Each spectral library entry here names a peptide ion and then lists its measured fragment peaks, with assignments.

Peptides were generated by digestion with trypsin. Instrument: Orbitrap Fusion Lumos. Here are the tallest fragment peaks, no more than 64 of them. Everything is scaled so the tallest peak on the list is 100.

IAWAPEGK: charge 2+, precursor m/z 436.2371
101.071	1
120.081	30
127.086	3
129.102	5 (y1-H2O)
130.065	3
130.086	1 (y1-NH3)
132.081	2
141.102	2 (int(AP-CO))
147.112	3 (y1)
157.133	33 (a2)
158.095	2
159.091	26 (imm. W)
162.091	2
169.097	2 (int(AP))
170.060	3
175.120	1
178.213	1
185.128	16 (b2)
186.122	3 (y2-H2O)
187.086	3
187.107	2 (y2-NH3)
199.107	3 (int(PE-CO))
203.102	1
204.134	26 (y2)
207.112	4
212.104	1
213.102	2
227.102	9 (int(PE))
228.134	2
230.128	7 (int(AW-CO))
241.096	3
258.123	11 (int(AW))
272.171	1
284.123	6 (int(PEG))
294.181	5
298.140	2 (int(APE))
302.134	6
315.166	5 (y3-H2O)
329.159	1 (int(AWA))
333.176	6 (y3)
343.163	4
351.202	2
355.165	2
371.207	2 (b3)
373.171	2
394.208	2
404.230	2
405.213	2
412.219	8 (y4-H2O)
422.240	1
430.229	100 (y4)
442.239	2
483.257	5 (y5-H2O)
501.266	36 (y5)
521.308	2
603.291	1
636.333	3
670.318	12 (y6-NH3)
687.345	24 (y6)
716.376	2
723.368	7
758.382	20 (y7)
ID confidence: confident

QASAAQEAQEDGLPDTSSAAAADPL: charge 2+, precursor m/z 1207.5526
143.081	3 (int(AA))
185.092	8 (int(PD-CO))
200.104	6 (b2)
213.087	11 (int(PD))
214.117	3 (int(AAA))
229.154	100 (y2)
230.113	4 (int(ASA))
258.108	8 (int(QE))
296.124	5 (int(PDT-H2O))
301.149	4 (int(ASAA))
311.135	5 (int(AQE-H2O))
312.118	3
314.134	12 (int(PDT))
323.135	3
329.146	12 (int(AQE))
340.161	4 (b4-H2O)
341.144	8 (b4-NH3)
344.181	15 (y3)
358.171	3 (b4)
365.147	2
383.157	4
400.181	5 (int(AAQE))
401.166	3 (int(PDTS))
412.183	9 (b5-NH3)
429.209	4 (b5)
440.178	3
452.174	6
469.208	4
470.188	4
487.214	3
488.203	3
523.218	6
540.244	5 (b6-NH3)
541.228	8
557.270	3 (b6)
558.259	3
559.238	5 (int(PDTSSA))
569.225	2
612.262	9
630.270	13
651.273	3
668.302	4 (b7-H2O)
669.284	14 (b7-NH3)
683.296	7
686.310	5 (b7)
701.310	11
739.338	4 (b8-H2O)
740.321	9 (b8-NH3)
754.347	4
757.348	7 (b8)
772.343	7
869.367	5
885.408	4 (b9)
887.373	24
997.424	3 (b10-NH3)
1014.450	3 (b10)
1111.473	3 (b11-H2O)
1169.481	3 (b12-NH3)
1186.509	4 (b12)
1281.575	4 (b13-H2O)
1282.565	6 (b13-NH3)
1299.576	5 (b13)
1300.552	6
1301.595	3
ID confidence: confident

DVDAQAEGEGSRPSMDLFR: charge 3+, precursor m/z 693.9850
110.071	5
120.081	26 (imm. F)
142.086	1
159.077	4
175.119	8 (y1)
187.072	3
187.107	24 (a2)
200.103	1
215.102	7 (b2)
233.164	48
237.134	2
261.159	12
262.150	3
274.103	8 (int(EGS))
315.129	2 (int(DAQ))
330.129	8 (b3)
330.180	5
345.177	2
348.191	5
373.173	2
387.188	2
401.220	1
435.271	10 (y3)
448.229	8
482.234	2
510.229	4
534.256	4
561.312	4
567.249	2
618.335	36
680.337	4
738.367	3
741.855	2
742.385	2
755.394	55
770.377	2
827.401	2
831.389	2 (y15-H2O 2+)
837.432	1
854.461	28
865.421	7 (y7)
867.409	1
940.486	2
969.489	24
1040.525	19
1046.422	1
1109.546	9
1127.557	100
1148.549	2 (y10-NH3)
1165.576	8 (y10)
1240.637	10
1351.642	15 (y12)
1369.697	2
1387.712	14
1462.669	2 (y13-H2O)
1480.684	10 (y13)
1551.718	25 (y14)
1644.749	2
1662.757	7 (y15-NH3)
1679.777	13 (y15)
1715.771	2
1750.814	16 (y16)
1848.823	5 (y17-NH3)
1865.839	25 (y17)
ID confidence: confident

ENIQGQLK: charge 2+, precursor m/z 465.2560
101.071	9 (imm. Q)
102.055	14 (a1)
129.066	4
129.102	20 (y1-H2O)
130.086	12 (y1-NH3)
136.075	27
146.059	6
147.113	24 (y1)
166.050	4
169.060	4
175.119	17
181.060	11
183.112	5
185.165	4
186.087	20 (int(QG))
198.087	4
199.071	13
200.139	8
209.055	10
215.139	15
216.097	5 (a2)
226.082	40 (b2-H2O)
226.154	10
227.063	6 (b2-NH3)
230.076	8
233.091	7
242.149	11 (int(IQ))
242.185	5 (y2-H2O)
244.092	32 (b2)
250.118	38
260.197	29 (y2)
294.144	49
296.134	4
297.118	23
299.171	7 (int(IQG))
311.170	22
314.146	14 (int(QGQ))
339.166	18 (b3-H2O)
370.171	9
371.229	7 (y3-NH3)
386.185	4
387.198	18
388.255	5 (y3)
409.218	4
427.229	9 (int(IQGQ))
428.250	5 (y4-NH3)
445.276	100 (y4)
488.245	21
539.287	7
555.323	15
556.308	81 (y5-NH3)
573.334	50 (y5)
583.315	9
600.316	6
633.294	7
651.304	43
686.418	35 (y6)
696.404	7
719.327	7
800.461	7 (y7)
811.426	8
824.354	5
825.356	6
929.453	12
ID confidence: confident

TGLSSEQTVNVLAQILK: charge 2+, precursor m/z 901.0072
101.071	19 (imm. Q)
102.054	7 (imm. E)
109.703	7
116.435	7
123.617	9
129.102	33 (y1-H2O)
130.087	10 (y1-NH3)
139.667	9
143.117	27
143.788	9
147.076	10
147.112	40 (y1)
157.060	12
159.076	54 (b2)
178.214	20
186.125	10 (int(VN-CO))
199.347	10
200.102	25 (int(AQ))
201.123	39 (int(LS))
214.118	20 (int(VN))
227.139	20
230.111	12 (int(QT))
240.098	13
258.143	28 (int(GLS))
260.197	50 (y2)
272.158	51 (b3)
286.102	20
297.119	16
304.712	11
313.186	68 (int(VNV))
315.130	16
315.168	18 (int(TVN))
327.200	15 (int(NVL))
341.182	33 (b4-H2O)
359.194	36 (b4)
373.280	26 (y3)
398.236	14
410.206	14
414.237	23 (int(TVNV))
426.271	27 (int(VNVL))
484.316	18 (y4-NH3)
501.341	44 (y4)
525.268	36
572.377	100 (y5)
685.460	81 (y6)
784.531	35 (y7)
898.576	70 (y8)
997.640	76 (y9)
1098.690	94 (y10)
1209.724	26 (y11-NH3)
1226.741	57 (y11)
1356.782	19
1443.807	25
1530.845	23
ID confidence: confident